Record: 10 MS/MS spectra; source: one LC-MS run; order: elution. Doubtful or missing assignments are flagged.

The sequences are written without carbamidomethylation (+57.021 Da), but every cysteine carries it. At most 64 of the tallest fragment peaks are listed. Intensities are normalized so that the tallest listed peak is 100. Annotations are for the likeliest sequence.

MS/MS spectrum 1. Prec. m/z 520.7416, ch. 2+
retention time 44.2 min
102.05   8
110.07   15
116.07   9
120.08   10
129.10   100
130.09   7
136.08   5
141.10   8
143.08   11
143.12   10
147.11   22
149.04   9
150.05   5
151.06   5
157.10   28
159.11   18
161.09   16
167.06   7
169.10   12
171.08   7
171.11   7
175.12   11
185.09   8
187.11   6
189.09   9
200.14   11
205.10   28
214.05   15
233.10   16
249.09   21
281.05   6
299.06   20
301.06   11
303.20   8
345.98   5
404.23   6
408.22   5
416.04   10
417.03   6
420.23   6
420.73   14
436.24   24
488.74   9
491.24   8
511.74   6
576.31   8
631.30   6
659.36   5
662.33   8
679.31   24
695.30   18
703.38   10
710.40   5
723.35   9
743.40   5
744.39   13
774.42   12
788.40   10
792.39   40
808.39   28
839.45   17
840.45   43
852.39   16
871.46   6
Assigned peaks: 147.11 y1, 491.24 y4, 679.31 y6, 792.39 y7, 249.09 b2, 129.10 y1-H2O, 130.09 y1-NH3, 185.09 b2-CH4SO, 488.74 precursor-CH4SO++, 511.74 precursor-H2O++, 102.05 immonium E
Possible identities:
- TM[Oxidation]LGMSQEK 0.45
- TMLGM[Oxidation]SQEK 0.45
- STEM[Oxidation]CLGVK 0.05

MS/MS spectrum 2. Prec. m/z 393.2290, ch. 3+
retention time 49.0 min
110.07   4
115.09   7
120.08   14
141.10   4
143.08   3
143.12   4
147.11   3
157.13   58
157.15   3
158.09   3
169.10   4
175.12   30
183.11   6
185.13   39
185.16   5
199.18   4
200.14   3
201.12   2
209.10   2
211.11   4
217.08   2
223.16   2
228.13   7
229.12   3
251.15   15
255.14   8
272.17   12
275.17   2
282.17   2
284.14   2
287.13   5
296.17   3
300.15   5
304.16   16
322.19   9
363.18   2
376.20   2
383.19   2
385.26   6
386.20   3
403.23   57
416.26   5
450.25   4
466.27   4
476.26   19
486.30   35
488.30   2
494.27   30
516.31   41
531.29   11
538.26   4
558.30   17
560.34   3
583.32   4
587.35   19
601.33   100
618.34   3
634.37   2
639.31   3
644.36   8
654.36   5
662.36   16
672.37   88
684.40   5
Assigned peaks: 175.12 y1, 304.16 y2, 403.23 y3, 516.31 y4, 587.35 y5, 684.40 y6, 251.15 b2, 322.19 b3, 494.27 b5, 296.17 b6++, 662.36 b7, 158.09 y1-NH3, 287.13 y2-NH3, 386.20 y3-NH3, 476.26 b5-H2O, 223.16 a2, 466.27 a5, 634.37 a7, 110.07 immonium H
Possible identities:
- LHAATPAIVER 0.99
Mods: none
Theoretical neutral mass: 1176.6615 Da

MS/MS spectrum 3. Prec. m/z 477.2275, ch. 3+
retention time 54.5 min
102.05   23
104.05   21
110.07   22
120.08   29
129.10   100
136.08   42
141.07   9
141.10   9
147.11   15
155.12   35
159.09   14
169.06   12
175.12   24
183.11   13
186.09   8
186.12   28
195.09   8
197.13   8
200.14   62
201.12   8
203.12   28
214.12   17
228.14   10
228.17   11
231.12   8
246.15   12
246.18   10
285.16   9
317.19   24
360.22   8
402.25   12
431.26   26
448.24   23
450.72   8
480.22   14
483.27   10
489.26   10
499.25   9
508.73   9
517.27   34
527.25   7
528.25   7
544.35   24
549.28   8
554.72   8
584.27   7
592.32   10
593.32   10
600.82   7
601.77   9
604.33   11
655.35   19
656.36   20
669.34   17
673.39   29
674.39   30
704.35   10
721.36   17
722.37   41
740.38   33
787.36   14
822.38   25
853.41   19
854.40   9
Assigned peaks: 175.12 y1, 246.15 y2, 317.19 y3, 448.24 y4, 549.28 y5, 822.38 y8, 480.22 y9++, 508.73 y10++, 601.77 y11++, 228.14 b2, 200.14 a2, 104.05 immonium M, 110.07 immonium H, 159.09 immonium W
Possible identities:
- NLWGHGDTTMAAR 0.99
Mods: none
Theoretical neutral mass: 1428.6568 Da
Likely also present: VKPDGTGVELANVK/3 at m/z 476.27, with 147.11 y1, 246.18 y2, 360.22 y3, 431.26 y4, 544.35 y5, 673.39 y6

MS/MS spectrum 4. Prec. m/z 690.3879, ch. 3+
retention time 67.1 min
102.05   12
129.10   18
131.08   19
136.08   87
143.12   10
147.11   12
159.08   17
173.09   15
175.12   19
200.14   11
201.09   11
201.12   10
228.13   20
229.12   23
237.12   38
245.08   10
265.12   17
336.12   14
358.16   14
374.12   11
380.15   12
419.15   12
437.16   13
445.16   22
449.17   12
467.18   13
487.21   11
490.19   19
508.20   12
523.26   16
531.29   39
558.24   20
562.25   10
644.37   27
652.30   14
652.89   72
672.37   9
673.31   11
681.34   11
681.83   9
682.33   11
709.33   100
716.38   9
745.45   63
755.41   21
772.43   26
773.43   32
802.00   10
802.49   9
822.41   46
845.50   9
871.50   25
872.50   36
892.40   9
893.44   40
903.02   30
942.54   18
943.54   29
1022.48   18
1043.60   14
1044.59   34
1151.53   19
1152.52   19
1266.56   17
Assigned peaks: 175.12 y1, 652.89 y12++, 745.45 y14++, 802.00 y15++, 845.50 y16++, 903.02 y17++, 265.12 b2, 380.15 b3, 467.18 b4, 644.37 y12-NH3++, 449.17 b4-H2O, 562.25 b5-H2O, 237.12 a2, 136.08 immonium Y
Possible identities:
- TYDSIGKPLPGRPNVVISR 0.90
Mods: none
Theoretical neutral mass: 2068.1429 Da
Likely also present: IDEEALGEAYNR/2 at m/z 690.33, with 229.12 b2, 358.16 b3, 487.21 b4, 523.26 y4, 558.24 b5, 652.30 y5, 709.33 y6, 822.41 y7, 893.44 y8, 1151.53 y10, 1266.56 y11

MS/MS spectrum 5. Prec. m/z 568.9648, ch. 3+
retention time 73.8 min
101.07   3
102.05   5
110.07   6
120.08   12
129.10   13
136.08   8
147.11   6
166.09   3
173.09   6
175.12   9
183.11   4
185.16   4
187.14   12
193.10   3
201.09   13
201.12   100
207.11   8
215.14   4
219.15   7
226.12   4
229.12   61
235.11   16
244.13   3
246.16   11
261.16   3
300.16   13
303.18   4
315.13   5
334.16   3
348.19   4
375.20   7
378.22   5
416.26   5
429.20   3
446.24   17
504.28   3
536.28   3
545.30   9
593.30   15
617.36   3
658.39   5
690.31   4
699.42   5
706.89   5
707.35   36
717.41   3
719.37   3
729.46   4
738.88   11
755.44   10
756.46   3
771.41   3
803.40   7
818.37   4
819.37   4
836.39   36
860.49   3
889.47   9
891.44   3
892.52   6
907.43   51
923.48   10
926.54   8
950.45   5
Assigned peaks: 175.12 y1, 303.18 y3, 416.26 y4, 545.30 y5, 658.39 y6, 755.44 y7, 378.22 y7++, 738.88 y13++, 803.40 y14++, 229.12 b2, 706.89 y13-CH4SO++, 771.41 y14-CH4SO++, 201.12 a2, 102.05 immonium E, 136.08 immonium Y
Possible identities:
- VEGM[Oxidation]RPYTPLELAGR 0.99
Mods: oxidation on M4
Theoretical neutral mass: 1703.8665 Da
Likely also present: DLAENFAEAR/2 at m/z 568.27, with 246.16 y2, 300.16 b3, 375.20 y3, 446.24 y4, 593.30 y5, 690.31 b6, 707.35 y6, 836.39 y7, 907.43 y8

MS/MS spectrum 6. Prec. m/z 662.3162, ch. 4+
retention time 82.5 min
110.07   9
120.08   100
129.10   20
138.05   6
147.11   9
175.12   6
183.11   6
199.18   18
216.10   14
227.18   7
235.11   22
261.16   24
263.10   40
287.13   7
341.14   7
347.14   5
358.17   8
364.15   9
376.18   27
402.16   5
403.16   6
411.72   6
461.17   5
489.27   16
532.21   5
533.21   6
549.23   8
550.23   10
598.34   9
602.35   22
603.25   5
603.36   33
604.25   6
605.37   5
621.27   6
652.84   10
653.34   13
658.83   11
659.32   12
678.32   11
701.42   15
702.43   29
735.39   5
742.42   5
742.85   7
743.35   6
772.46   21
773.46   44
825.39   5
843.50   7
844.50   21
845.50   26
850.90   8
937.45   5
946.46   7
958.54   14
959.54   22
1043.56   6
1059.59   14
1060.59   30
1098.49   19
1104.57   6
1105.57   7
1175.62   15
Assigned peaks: 175.12 y1, 598.34 y4, 735.39 y5, 411.72 y6++, 937.45 y7, 658.83 y11++, 850.90 y15++, 358.17 b3, 946.46 b8, 742.85 b14++, 341.14 b3-NH3, 183.11 a2, 110.07 immonium H, 120.08 immonium F, 659.32 y11++ iso1
Possible identities:
- [Gln->pyro-Glu]-QVFSVQHHPEASPGPQDSHYLFR 0.90
Mods: cyclisation to pyroglutamate on the N-terminus
Theoretical neutral mass: 2645.2411 Da
Likely also present: FDTNAAVLIDNK/2 at m/z 660.84, with 147.11 y1, 261.16 y2, 263.10 b2, 364.15 b3, 376.18 y3, 489.27 y4, 602.35 y5, 772.46 y7, 843.50 y8

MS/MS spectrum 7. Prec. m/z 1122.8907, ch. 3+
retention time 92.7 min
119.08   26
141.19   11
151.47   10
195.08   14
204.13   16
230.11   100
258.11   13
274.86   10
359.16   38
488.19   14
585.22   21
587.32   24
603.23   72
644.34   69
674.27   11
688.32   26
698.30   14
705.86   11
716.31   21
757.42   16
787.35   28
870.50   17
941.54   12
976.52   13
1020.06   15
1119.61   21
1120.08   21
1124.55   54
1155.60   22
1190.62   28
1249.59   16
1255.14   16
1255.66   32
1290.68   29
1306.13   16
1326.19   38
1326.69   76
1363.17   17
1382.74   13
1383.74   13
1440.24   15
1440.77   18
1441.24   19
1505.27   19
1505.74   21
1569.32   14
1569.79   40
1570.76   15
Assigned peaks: 204.13 y2, 587.32 y6, 644.34 y7, 757.42 y8, 870.50 y9, 941.54 y10, 1190.62 y24++, 1255.14 y25++, 1290.68 y26++, 1326.19 y27++, 1382.74 y28++, 1440.24 y29++, 230.11 b2, 359.16 b3, 488.19 b4, 603.23 b5, 716.31 b6, 787.35 b7, 585.22 b5-H2O, 698.30 b6-H2O, 258.11 int(QE), 1326.69 y27++ iso1
Possible identities:
- TQEEDIAAEAAAETNRPTHSGFVALIGPTNAGK 0.90
Mods: none
Theoretical neutral mass: 3365.6488 Da
Protein's organism: Rhizobium johnstonii

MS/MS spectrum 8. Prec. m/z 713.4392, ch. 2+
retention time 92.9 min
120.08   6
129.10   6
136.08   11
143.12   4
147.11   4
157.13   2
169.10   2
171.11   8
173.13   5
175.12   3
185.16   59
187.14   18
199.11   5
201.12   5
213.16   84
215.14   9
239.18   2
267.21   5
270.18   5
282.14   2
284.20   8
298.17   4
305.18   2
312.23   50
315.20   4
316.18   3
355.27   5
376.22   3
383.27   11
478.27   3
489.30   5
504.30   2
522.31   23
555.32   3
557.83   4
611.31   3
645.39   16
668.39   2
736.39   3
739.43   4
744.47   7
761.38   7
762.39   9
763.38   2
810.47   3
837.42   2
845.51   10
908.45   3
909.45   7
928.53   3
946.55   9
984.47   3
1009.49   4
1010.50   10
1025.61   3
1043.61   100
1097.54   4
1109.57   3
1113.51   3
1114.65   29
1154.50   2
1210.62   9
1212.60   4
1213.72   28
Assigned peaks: 147.11 y1, 305.18 y3, 376.22 y4, 489.30 y5, 645.39 y7, 744.47 y8, 845.51 y9, 946.55 y10, 1043.61 y11, 522.31 y11++, 1114.65 y12, 557.83 y12++, 1213.72 y13, 213.16 b2, 312.23 b3, 383.27 b4, 129.10 y1-H2O, 1025.61 y11-H2O, 185.16 a2, 355.27 a4, 143.12 int(VA-CO), 169.10 int(AP), 171.11 int(VA), 173.13 int(TV-CO), 199.11 int(PT), 201.12 int(TV), 270.18 int(GVL), 284.20 int(IVA), 555.32 int(PTTVGV)
Possible identities:
- VIVAPTTVGVLAASK 0.99
Mods: none
Theoretical neutral mass: 1424.8603 Da
Likely also present: TITVTFPADYPAK/2 at m/z 712.38, with 215.14 b2, 315.20 y3, 478.27 y4, 761.38 y7, 908.45 y8, 1009.49 y9

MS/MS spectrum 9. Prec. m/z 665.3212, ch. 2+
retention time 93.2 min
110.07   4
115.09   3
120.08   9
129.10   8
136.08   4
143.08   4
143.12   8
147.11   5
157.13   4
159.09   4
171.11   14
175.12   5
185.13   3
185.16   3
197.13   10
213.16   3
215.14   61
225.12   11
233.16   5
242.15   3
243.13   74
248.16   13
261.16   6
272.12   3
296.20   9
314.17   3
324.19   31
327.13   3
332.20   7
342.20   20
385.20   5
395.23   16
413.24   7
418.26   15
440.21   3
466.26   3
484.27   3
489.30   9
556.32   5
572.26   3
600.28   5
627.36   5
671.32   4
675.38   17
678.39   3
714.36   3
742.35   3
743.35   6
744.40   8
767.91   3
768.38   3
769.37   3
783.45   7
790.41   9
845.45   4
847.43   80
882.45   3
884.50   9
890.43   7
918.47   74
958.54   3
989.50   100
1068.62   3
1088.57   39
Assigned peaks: 175.12 y1, 743.35 y6, 890.43 y7, 327.13 b4, 440.21 b5, 110.07 immonium H, 120.08 immonium F, 159.09 immonium W
Possible identities:
- [Gln->pyro-Glu]-QGASLFASWHSR 0.90
Mods: cyclisation to pyroglutamate on the N-terminus
Theoretical neutral mass: 1328.6262 Da
Likely also present: ELVAAGDWAGITK/2 at m/z 665.85, with 147.11 y1, 243.13 b2, 248.16 y2, 342.20 b3, 413.24 b4, 418.26 y4, 484.27 b5, 489.30 y5, 675.38 y6, 790.41 y7, 847.43 y8, 918.47 y9, 989.50 y10, 1088.57 y11

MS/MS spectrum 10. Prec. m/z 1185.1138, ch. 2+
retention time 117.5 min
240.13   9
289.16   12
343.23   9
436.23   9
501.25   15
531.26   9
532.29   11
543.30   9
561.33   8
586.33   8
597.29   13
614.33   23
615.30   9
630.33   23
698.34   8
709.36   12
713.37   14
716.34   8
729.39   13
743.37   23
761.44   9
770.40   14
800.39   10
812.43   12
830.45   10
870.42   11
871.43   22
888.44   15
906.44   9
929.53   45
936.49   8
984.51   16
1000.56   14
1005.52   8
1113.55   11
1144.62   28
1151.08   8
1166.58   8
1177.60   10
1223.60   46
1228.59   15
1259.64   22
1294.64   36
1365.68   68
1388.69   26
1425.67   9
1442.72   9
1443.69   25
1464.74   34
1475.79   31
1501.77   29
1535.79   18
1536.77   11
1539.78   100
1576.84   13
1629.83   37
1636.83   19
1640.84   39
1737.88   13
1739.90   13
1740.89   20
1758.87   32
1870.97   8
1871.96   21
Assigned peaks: 532.29 y4, 1442.72 y13, 1539.78 y14, 770.40 y14++, 1640.84 y15, 1739.90 y16, 1870.97 y17, 630.33 b6, 729.39 b7, 830.45 b8, 713.37 y13-NH3++, 1475.79 y14-CH4SO, 1576.84 y15-CH4SO, 240.13 b3-H2O, 812.43 b8-H2O
Possible identities:
- VSAIQMVTPPAELNLGSEPM[Oxidation]LR 0.90
Mods: oxidation on M20
Theoretical neutral mass: 2368.2131 Da
Likely also present: TTTTDLTTAVAAGTEQVTTAFGGR/2 at m/z 1185.60, with 289.16 y3, 436.23 y4, 709.36 y7, 906.44 b9, 936.49 y9, 1005.52 b10, 1166.58 y11, 1223.60 y12, 1294.64 y13, 1365.68 y14, 1464.74 y15, 1535.79 y16, 1636.83 y17, 1737.88 y18

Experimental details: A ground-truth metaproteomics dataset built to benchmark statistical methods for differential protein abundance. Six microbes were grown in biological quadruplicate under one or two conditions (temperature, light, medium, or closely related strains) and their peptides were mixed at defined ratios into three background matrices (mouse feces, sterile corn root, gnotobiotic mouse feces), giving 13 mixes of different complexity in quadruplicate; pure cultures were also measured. Digestion: trypsin. The fragmentation method was HCD, and the measurements were made on Orbitrap Exploris 480.